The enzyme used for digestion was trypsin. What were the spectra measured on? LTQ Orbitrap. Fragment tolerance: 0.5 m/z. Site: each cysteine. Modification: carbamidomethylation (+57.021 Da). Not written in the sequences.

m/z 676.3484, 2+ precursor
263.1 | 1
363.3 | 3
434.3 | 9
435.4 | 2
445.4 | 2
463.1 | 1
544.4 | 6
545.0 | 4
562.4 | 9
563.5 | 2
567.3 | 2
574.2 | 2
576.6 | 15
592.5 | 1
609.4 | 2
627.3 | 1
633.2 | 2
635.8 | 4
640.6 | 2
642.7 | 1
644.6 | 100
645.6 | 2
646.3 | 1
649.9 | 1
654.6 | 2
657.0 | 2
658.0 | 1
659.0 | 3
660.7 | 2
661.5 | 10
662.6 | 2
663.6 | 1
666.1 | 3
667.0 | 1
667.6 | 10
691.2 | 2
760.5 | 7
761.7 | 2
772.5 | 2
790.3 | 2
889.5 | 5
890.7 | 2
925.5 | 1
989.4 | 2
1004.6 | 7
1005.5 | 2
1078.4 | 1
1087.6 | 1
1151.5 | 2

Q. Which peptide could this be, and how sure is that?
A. SLM(ox)DEVVKATSR
Match probability: 0.99

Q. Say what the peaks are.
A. 363.3 -> y3, 434.3 -> y4, 435.4 -> y4 iso1, 544.4 -> y5-H2O, 562.4 -> y5, 563.5 -> y5 iso1, 574.2 -> b5-H2O, 576.6 -> y10^2+, 661.5 -> y6, 662.6 -> y6 iso1, 667.6 -> p-H2O^2+, 760.5 -> y7, 761.7 -> y7 iso1, 889.5 -> y8, 890.7 -> y8 iso1, 1004.6 -> y9, 1005.5 -> y9 iso1

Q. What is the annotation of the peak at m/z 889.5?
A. What appears at m/z 889.5 is y8, namely the last 8 residues (EVVKATSR), charge 1+.

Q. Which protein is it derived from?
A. Phosphoglycerate kinase 1 (Pgk1, P09411), residues 354 to 365.

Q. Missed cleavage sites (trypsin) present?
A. After K8; 1 in total.